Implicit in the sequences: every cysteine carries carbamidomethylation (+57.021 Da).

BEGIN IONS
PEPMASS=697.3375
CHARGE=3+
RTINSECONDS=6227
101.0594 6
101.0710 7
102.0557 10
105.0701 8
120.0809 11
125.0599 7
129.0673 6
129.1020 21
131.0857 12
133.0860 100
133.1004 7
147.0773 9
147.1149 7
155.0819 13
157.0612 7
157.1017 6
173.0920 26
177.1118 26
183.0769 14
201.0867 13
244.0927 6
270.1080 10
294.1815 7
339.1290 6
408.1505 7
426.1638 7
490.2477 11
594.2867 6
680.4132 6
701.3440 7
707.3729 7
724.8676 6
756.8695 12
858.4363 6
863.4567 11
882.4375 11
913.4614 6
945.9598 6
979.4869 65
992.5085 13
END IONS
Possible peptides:
1. EASSSVQM[Oxidation]FKPPEFSQFK | 90%
Elemental formula: C94H140N22O30S | Mass error: +3.8 ppm | Intensity explained: 45% | Backbone bonds with an ion: 7 of 17 | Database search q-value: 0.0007 | From protein: Mitochondrial import inner membrane translocase subunit TIM18 (TIM18, Q08749) | Residues the ladder does not order: E1-A2, S5-Q7, M8-K10, P12-Q16
Annotated peaks: 979.49 = y8, 173.09 = a2, 129.10 = y1-H2O, 183.08 = b2-H2O, 201.09 = b2, 756.87 = y12-NH3++, 490.25 = y8++, 882.44 = y7, 120.08 = immonium F, 270.11 = b3-H2O, 102.06 = a1, 101.07 = immonium Q, 701.34 = y11++, 294.18 = y2, 147.11 = y1, 858.44 = y14++

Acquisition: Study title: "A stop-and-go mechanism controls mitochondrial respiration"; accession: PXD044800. The origin of the sample is Saccharomyces cerevisiae. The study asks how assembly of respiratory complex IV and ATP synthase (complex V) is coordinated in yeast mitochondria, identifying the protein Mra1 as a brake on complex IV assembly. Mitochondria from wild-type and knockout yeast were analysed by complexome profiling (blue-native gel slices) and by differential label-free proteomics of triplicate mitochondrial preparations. Conditions of this sample: material: mitochondria. Digestion of the proteins employed trypsin. Recorded on Orbitrap Exploris 480.